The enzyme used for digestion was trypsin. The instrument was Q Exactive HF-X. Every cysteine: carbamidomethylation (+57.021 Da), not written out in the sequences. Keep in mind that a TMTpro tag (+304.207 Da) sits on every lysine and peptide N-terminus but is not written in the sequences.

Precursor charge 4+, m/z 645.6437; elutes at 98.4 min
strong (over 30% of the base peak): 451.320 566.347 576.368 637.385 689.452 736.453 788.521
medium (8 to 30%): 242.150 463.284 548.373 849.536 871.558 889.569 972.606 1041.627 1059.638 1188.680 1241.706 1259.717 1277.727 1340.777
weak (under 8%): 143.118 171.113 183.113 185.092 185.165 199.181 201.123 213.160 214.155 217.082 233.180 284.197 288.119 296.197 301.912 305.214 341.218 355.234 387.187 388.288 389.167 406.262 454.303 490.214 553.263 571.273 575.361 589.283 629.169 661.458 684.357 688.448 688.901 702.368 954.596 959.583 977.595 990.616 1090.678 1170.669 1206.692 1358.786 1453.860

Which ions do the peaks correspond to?
451.320	y1 +K
566.347	y2 +D
637.385	y3 +A
736.453	y4 +V
849.536	y5 +L
977.595	y6 +Q
1090.678	y7 +L
406.262	b1 +T
463.284	b2 +G
576.368	b3 +I
689.452	b4 +I
788.521	b5 +V
889.569	b6 +T
990.616	b7 +T
1206.692	b9 +SE
1277.727	b10 +A
959.583	y6-H2O
871.558	b6-H2O
972.606	b7-H2O
1059.638	b8-H2O
1188.680	b9-H2O
1259.717	b10-H2O
1358.786	b11-H2O
548.373	a3
661.458	a4
143.118	internal GI-CO
171.113	internal GI
183.113	internal VT-H2O
185.165	internal IV-CO
201.123	internal VT
213.160	internal IV
214.155	internal LQ-CO
217.082	internal SE
242.150	internal LQ
284.197	internal GII
288.119	internal SEA
341.218	internal QLV
355.234	internal LLQ
387.187	internal SEAV
389.167	internal TSEA
454.303	internal VLLQ
305.214	intact tag

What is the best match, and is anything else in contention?
TGIIVTTSEAVLLQLVADK
How sure: 99%
Could also be: nothing close

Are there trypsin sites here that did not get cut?
Missed cleavages: none.

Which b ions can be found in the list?
b1, b2, b3, b4, b5, b6, b7, b9 and b10.